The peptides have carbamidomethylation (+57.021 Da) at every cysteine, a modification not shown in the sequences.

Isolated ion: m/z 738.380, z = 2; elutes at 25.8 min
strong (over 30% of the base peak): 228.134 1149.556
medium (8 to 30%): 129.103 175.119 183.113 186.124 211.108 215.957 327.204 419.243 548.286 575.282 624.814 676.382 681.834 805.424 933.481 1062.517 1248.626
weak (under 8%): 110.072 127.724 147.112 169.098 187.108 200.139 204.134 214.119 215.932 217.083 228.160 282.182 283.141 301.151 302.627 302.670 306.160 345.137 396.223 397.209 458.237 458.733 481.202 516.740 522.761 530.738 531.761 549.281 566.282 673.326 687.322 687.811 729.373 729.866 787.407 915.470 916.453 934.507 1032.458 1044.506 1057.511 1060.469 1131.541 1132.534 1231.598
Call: LNVSEQEKELMR (prob. 99%)
Modified residues: none
Molecular formula: C61H106N18O22S
Cleavages seen: 11 of 11
Neutral mass: 1474.745 Da
Order not fixed by the main ion series: none
Ions assigned:
169.098 int VS-H2O
175.119 y1
186.124 int NV-CO
187.108 int VS
200.139 a2
211.108 b2-NH3
214.119 int NV
217.083 int SE
228.134 b2
283.141 int NVS-H2O
301.151 int NVS
306.160 y2
327.204 b3
345.137 int SEQ
396.223 b4-H2O
397.209 b4-NH3
419.243 y3
458.237 y7-H2O(2+)
458.733 y7-NH3(2+)
522.761 y8-H2O(2+)
531.761 y8(2+)
548.286 y4
566.282 y9-H2O(2+)
575.282 y9(2+)
624.814 y10(2+)
673.326 y11-NH3(2+)
676.382 y5
681.834 y11(2+)
729.373 p-H2O(2+)
729.866 p-NH3(2+)
787.407 y6-H2O
805.424 y6
915.470 y7-H2O
916.453 y7-NH3
933.481 y7
1044.506 y8-H2O
1057.511 b9
1062.517 y8
1131.541 y9-H2O
1132.534 y9-NH3
1149.556 y9
1231.598 y10-NH3
1248.626 y10

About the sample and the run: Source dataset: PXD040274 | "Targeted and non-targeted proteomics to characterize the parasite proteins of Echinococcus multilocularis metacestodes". Species of origin: Echinococcus multilocularis. The study characterises the proteome of in vitro grown Echinococcus multilocularis metacestodes, comparing vesicle tissue, vesicle fluid and conditioned culture medium, plus vesicle fluid from infected mice, and uses targeted proteomics to follow uptake of HA-tagged antigen B subunits. Recorded for this sample: material: metacestode vesicle tissue; method: nanoLC C18, Q Exactive, data-dependent label-free. The sample was digested using trypsin. MS/MS fragmentation: HCD.